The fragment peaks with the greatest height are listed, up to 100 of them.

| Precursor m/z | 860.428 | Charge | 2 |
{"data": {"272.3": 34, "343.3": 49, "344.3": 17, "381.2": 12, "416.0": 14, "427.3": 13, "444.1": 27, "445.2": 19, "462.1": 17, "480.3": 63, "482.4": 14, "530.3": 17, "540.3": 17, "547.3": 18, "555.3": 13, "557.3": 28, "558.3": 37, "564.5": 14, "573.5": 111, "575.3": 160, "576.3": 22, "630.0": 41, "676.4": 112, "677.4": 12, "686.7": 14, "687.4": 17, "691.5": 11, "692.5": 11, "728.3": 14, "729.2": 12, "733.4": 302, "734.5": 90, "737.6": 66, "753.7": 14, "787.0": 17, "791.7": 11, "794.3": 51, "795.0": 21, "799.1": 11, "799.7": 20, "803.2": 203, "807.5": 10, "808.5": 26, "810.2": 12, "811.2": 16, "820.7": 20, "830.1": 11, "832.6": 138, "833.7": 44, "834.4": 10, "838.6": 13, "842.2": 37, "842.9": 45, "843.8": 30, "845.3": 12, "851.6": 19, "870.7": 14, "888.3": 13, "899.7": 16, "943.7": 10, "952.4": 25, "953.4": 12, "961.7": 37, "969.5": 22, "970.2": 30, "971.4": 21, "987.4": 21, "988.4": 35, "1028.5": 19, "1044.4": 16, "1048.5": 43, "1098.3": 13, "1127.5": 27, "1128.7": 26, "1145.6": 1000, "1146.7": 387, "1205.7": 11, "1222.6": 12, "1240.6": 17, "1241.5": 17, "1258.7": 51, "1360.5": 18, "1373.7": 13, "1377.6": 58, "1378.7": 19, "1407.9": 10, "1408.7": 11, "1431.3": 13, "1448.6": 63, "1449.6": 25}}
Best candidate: DMTNLPSEVGPVHAPR - confident, 99%
Mods: none | Calculated monoisotopic mass: 1718.8410 Da | Matched intensity: 76% | Bonds covered: 12 of 15 | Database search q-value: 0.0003 | Order not fixed by the main ion series: T3-N4, P11-V12, P15-R16
Interpreted peaks: 1145.6 (y11) | 1146.7 (y11 13C) | 733.4 (y7) | 803.2 (y15^2+) | 575.3 (b5) | 832.6 (y8) | 676.4 (y6) | 573.5 (y11^2+) | 734.5 (y7 13C) | 737.6 (y14^2+) | 480.3 (y4) | 1448.6 (b14) | 1377.6 (b13) | 1258.7 (y12) | 343.3 (y3) | 833.7 (y8 13C) | 1048.5 (y10) | 630.0 (y12^2+) | 558.3 (b5-NH3) | 961.7 (y9) | 272.3 (y2) | 557.3 (b5-H2O) | 444.1 (b4-H2O) | 1127.5 (y11-H2O) | 1449.6 (b14 13C) | 969.5 (b9-H2O) | 576.3 (b5 13C) | 987.4 (b9) | 1378.7 (b13 13C) | 677.4 (y6 13C)

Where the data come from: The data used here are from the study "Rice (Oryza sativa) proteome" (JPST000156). Taxon: Oryza sativa. Recorded for this sample: material: undifferentiated cultured cells; extract: tryptic digest. Proteins were digested with trypsin. Instrument of acquisition: LTQ Orbitrap. Low-resolution MS/MS; allow 0.5 m/z on fragment masses.